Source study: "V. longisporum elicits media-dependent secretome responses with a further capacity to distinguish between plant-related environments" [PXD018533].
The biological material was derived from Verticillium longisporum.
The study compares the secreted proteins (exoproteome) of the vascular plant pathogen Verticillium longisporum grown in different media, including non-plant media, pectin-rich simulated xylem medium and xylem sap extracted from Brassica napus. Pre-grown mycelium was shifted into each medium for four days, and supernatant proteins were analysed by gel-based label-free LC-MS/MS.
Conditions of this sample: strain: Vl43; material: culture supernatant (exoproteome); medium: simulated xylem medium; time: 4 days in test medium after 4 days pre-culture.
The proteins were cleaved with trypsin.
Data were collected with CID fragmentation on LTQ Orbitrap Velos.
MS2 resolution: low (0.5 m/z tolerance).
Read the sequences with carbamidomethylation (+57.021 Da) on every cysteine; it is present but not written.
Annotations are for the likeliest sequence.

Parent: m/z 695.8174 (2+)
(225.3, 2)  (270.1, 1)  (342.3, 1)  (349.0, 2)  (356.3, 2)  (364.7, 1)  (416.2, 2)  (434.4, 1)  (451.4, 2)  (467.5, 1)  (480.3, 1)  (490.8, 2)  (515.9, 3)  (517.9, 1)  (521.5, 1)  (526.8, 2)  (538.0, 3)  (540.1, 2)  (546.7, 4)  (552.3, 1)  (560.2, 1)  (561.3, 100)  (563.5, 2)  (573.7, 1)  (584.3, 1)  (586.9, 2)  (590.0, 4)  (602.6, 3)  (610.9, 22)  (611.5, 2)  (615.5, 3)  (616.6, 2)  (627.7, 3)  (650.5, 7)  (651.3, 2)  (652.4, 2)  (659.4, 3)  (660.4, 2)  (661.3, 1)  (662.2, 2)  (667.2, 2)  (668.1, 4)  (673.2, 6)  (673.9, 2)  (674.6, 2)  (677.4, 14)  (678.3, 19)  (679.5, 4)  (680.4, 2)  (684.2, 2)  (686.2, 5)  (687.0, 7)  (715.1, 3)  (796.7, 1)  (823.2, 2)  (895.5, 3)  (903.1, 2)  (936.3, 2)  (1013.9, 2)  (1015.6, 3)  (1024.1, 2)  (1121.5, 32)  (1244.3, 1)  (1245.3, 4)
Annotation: 895.5 [y9], 1121.5 [y11], 561.3 [y11^2], 610.9 [y12^2], 1015.6 [b11], 687.0 [precursor-18^2]
Leading candidate: VAVPEGSACGSDNK (confidence 0.99)
Modified residues: only the fixed ones | Bonds covered: 4 of 13 | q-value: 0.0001 | Taxon: Verticillium longisporum | Observed mass: 1389.620 Da